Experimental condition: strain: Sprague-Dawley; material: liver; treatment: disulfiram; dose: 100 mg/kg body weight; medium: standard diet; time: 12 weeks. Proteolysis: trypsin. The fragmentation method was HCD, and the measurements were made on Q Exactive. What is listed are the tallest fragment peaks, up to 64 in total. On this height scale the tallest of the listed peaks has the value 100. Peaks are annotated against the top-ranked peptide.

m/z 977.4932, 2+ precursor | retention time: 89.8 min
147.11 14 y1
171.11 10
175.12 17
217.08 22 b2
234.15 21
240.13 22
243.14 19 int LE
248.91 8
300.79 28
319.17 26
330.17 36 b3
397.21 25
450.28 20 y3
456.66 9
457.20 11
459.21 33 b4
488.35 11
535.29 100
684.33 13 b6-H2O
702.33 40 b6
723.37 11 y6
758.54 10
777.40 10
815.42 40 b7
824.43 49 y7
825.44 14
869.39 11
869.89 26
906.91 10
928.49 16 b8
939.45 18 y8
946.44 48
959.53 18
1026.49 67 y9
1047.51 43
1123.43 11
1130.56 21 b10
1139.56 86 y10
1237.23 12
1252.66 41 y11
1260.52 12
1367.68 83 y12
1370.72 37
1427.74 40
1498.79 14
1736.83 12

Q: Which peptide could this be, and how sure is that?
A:
1. TDLEKDIISDTSGEFRK [0.99]

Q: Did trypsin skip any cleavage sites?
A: 2, namely after K5 and R16.